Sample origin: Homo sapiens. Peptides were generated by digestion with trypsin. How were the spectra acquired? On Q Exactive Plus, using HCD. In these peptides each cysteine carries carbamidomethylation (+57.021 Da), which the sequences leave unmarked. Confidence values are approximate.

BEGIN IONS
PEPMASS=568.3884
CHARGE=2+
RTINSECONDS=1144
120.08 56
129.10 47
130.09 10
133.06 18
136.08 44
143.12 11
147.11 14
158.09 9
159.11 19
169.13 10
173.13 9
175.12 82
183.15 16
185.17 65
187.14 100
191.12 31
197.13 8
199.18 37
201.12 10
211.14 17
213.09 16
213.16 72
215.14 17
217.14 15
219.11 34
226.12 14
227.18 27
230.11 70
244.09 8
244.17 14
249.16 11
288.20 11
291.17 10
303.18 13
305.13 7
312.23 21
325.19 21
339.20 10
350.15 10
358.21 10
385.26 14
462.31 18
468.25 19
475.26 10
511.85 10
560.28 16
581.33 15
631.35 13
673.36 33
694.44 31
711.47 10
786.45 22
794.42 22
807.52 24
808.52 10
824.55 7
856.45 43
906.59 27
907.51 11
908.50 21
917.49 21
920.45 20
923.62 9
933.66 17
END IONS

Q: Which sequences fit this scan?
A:
1. LVVLGIRPIR: almost certain, 99%

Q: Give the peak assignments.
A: 175.12 y1; 288.20 y2; 385.26 y3; 711.47 y6; 824.55 y7; 923.62 y8; 462.31 y8++; 511.85 y9++; 213.16 b2; 312.23 b3; 158.09 y1-NH3; 694.44 y6-NH3; 807.52 y7-NH3; 906.59 y8-NH3; 185.17 a2

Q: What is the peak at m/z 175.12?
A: mz=175.12; ion=y1; description=the last residue (R), charge 1+